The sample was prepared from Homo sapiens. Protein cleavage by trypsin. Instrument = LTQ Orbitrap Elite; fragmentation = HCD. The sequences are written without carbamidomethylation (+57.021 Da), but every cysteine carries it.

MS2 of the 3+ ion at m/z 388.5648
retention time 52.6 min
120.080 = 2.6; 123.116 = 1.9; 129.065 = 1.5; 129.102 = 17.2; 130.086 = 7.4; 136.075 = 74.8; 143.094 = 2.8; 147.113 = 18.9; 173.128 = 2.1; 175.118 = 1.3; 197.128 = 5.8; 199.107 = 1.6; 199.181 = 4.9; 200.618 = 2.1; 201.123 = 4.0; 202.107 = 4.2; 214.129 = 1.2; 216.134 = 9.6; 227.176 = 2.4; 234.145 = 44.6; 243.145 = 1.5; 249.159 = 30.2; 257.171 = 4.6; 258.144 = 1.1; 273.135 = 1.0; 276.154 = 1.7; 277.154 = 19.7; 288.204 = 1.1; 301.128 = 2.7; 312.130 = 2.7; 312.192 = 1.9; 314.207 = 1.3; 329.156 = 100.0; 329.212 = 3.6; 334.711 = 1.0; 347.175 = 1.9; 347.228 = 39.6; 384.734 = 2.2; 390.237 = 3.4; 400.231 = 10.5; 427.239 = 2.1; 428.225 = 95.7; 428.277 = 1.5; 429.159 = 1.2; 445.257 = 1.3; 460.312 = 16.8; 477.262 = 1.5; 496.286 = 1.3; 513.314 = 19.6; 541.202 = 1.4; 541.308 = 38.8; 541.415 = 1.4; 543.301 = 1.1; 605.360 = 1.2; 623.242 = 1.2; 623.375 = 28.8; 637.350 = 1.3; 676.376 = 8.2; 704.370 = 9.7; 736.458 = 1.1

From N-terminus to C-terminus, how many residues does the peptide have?
10 residues long.

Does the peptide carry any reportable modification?
No.

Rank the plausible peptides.
1. RGDVIYILSK (prob. 0.99)

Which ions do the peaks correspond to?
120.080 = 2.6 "n/a"; 123.116 = 1.9 "n/a"; 129.065 = 1.5 "n/a"; 129.102 = 17.2 "y1-18"; 130.086 = 7.4 "y1-17"; 136.075 = 74.8 "imm Y"; 143.094 = 2.8 "n/a"; 147.113 = 18.9 "y1"; 173.128 = 2.1 "int. LS-28"; 175.118 = 1.3 "n/a"; 197.128 = 5.8 "n/a"; 199.107 = 1.6 "n/a"; 199.181 = 4.9 "int. IL-28"; 200.618 = 2.1 "n/a"; 201.123 = 4.0 "int. LS"; 202.107 = 4.2 "n/a"; 214.129 = 1.2 "b2"; 216.134 = 9.6 "y2-18"; 227.176 = 2.4 "int. IL"; 234.145 = 44.6 "y2"; 243.145 = 1.5 "n/a"; 249.159 = 30.2 "int. IY-28"; 257.171 = 4.6 "n/a"; 258.144 = 1.1 "n/a"; 273.135 = 1.0 "n/a"; 276.154 = 1.7 "n/a"; 277.154 = 19.7 "int. IY"; 288.204 = 1.1 "n/a"; 301.128 = 2.7 "n/a"; 312.130 = 2.7 "b3-17"; 312.192 = 1.9 "y5^2"; 314.207 = 1.3 "int. ILS"; 329.156 = 100.0 "b3"; 329.212 = 3.6 "n/a"; 334.711 = 1.0 "n/a"; 347.175 = 1.9 "n/a"; 347.228 = 39.6 "y3"; 384.734 = 2.2 "n/a"; 390.237 = 3.4 "int. IYI"; 400.231 = 10.5 "b7-18^2"; 427.239 = 2.1 "n/a"; 428.225 = 95.7 "b4"; 428.277 = 1.5 "n/a"; 429.159 = 1.2 "n/a"; 445.257 = 1.3 "n/a"; 460.312 = 16.8 "y4"; 477.262 = 1.5 "n/a"; 496.286 = 1.3 "n/a"; 513.314 = 19.6 "a5"; 541.202 = 1.4 "n/a"; 541.308 = 38.8 "b5"; 541.415 = 1.4 "n/a"; 543.301 = 1.1 "n/a"; 605.360 = 1.2 "y5-18"; 623.242 = 1.2 "n/a"; 623.375 = 28.8 "y5"; 637.350 = 1.3 "n/a"; 676.376 = 8.2 "a6"; 704.370 = 9.7 "b6"; 736.458 = 1.1 "y6"